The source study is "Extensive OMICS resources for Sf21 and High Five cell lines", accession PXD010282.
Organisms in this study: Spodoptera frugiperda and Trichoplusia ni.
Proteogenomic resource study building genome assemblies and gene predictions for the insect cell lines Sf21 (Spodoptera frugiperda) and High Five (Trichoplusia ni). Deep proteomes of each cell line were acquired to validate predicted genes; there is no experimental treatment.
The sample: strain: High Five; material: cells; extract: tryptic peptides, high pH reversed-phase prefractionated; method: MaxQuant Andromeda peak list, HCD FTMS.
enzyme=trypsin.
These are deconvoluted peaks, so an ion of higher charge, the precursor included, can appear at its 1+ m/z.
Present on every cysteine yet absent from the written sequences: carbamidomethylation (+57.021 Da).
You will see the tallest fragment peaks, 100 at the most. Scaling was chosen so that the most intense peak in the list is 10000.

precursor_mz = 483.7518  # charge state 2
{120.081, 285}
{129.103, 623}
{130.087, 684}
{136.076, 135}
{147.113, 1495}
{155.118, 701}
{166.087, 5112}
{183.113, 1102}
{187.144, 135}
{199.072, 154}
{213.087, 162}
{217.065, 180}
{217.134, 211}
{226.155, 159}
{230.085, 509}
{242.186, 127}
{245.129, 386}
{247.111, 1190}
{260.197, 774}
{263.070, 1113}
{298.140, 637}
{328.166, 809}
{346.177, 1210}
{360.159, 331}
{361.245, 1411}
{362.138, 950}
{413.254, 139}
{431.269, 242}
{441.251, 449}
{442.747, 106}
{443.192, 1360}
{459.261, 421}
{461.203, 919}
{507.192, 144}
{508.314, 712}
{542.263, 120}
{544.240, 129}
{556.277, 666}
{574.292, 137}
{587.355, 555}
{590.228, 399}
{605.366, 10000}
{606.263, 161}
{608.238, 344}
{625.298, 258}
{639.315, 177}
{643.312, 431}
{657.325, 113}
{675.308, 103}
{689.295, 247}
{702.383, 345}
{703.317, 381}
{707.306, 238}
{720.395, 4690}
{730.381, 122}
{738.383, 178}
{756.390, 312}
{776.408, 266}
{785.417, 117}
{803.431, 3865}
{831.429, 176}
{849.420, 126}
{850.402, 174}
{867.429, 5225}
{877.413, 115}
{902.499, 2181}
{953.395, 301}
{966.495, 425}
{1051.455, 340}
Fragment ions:
- 147.113: y1 +K
- 260.197: y2 +I
- 361.245: y3 +T
- 508.314: y4 +F
- 605.366: y5 +P
- 720.395: y6 +D
- 867.429: y7 +M[Oxidation]
- 247.111: b2 +VM[Oxidation]
- 362.138: b3 +D
- 606.263: b5 +PF
- 707.306: b6 +T
- 129.103: y1-H2O
- 130.087: y1-NH3
- 242.186: y2-H2O
- 587.355: y5-H2O
- 702.383: y6-H2O
- 803.431: y7-CH4SO
- 849.420: y7-H2O
- 850.402: y7-NH3
- 183.113: b2-CH4SO
- 298.140: b3-CH4SO
- 542.263: b5-CH4SO
- 643.312: b6-CH4SO
- 689.295: b6-H2O
- 756.390: b7-CH4SO
- 966.495: prec
- 213.087: int(DP)
- 217.134: int(PF-CO)
- 245.129: int(PF)
- 263.070: int(M[Oxidation]D)
- 328.166: int(PFT-H2O)
- 346.177: int(PFT)
- 459.261: int(PFTI)
- 461.203: int(DPFT)
- 507.192: int(M[Oxidation]DPF)
- 120.081: immonium F
Call: VM[Oxidation]DPFTIK
Match confidence: high, 99%
Modifications: oxidation on M2
Molecular formula: C44H71N9O13S
Cleavages seen: 7 of 7
Species: Trichoplusia ni
Neutral mass: 965.489 Da